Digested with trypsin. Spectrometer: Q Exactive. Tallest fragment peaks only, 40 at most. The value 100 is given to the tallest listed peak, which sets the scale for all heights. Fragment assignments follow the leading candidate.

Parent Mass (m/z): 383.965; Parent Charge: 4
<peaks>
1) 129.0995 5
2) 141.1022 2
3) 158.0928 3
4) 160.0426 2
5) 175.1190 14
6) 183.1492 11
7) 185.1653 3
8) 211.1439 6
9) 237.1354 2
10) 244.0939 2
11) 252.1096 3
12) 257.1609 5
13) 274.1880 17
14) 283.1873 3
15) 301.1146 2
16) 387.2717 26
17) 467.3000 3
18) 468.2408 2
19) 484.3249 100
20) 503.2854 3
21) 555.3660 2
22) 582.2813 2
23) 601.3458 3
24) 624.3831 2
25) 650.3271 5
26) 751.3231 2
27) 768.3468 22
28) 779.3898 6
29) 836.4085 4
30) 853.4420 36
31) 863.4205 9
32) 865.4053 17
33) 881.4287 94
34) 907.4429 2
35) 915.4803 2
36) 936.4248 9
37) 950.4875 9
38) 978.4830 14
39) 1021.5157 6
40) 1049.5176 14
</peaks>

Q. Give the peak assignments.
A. 175.12 -> y1+ +R, 274.19 -> y2+ +V, 387.27 -> y3+ +I, 484.32 -> y4+ +P, 555.37 -> y5+ +A, 468.24 -> b4+, 582.28 -> b5+ +N, 768.35 -> b7+ +EG, 881.43 -> b8+ +L, 978.48 -> b9+ +P, 1049.52 -> b10+ +A, 158.09 -> y1-NH3+, 257.16 -> y2-NH3+, 467.30 -> y4-NH3+, 751.32 -> b7-NH3+, 863.42 -> b8-H2O+, 950.49 -> a9+, 183.15 -> int LP-CO, 211.14 -> int LP, 237.14 -> int VH, 244.09 -> int NE, 252.11 -> int HN, 301.11 -> int NEG

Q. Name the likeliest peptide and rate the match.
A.
* CKVHNEGLPAPIVR, probability 99%

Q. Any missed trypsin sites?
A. The peptide has 1, after K2.

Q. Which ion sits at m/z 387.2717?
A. m/z 387.2717 represents y3+, namely the last 3 residues (IVR), charge 1+.